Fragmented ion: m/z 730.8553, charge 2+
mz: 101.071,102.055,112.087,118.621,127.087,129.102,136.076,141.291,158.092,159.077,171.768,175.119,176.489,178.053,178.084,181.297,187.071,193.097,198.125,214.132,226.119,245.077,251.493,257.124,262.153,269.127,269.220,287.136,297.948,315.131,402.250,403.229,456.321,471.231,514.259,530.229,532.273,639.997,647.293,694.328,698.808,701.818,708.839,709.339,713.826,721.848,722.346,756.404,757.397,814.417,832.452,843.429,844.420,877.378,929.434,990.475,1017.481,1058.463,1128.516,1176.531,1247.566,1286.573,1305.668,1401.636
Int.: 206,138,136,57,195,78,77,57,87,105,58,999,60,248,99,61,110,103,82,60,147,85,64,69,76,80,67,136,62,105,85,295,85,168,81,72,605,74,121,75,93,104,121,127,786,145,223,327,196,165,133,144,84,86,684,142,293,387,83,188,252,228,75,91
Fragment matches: immonium E 102.06, immonium R-NH3 112.09, y1-NH3 158.09, int. GE-CO 159.08, y1 175.12, int. GE 187.07, b1 214.13, int. ED 245.08, y2-NH3 287.14, y3 403.23, b4 471.23, y4-H2O 514.26, y4 532.27, y5 647.29, precursor-H2O++ 721.85, precursor-NH3++ 722.35, b7 814.42, y7 877.38, b8 929.43, y8 990.48, b9 1058.46, y10 1176.53, y11 1247.57, b11 1286.57
Best hit: [Carbamidomethyl]-RAGELTEDEVER
Confidence: 0.85
Modifications: carbamidomethylation on the N-terminus
Molecular formula: C58H97N19O25
Calculated mass: 1459.6903 Da
Precursor error: +3.9 ppm
Explained intensity: 52%
Bonds covered: 8 of 11
Residues the ladder does not order: G3-E4, T6-E7, V10-E11

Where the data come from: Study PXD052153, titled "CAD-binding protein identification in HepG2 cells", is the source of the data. Species of origin: Homo sapiens. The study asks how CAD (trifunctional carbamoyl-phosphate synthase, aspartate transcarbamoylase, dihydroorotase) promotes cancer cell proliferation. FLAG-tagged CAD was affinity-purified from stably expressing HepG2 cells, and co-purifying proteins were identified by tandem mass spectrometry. Sample details: strain: HepG2; material: cell lysate; genotype: stable expression of FLAG-tagged CAD; treatment: pull-down with bait FLAG-CAD; extract: anti-FLAG M2 affinity purification, on-bead tryptic digest. The protease here was trypsin. Recorded with HCD fragmentation (instrument: Q Exactive).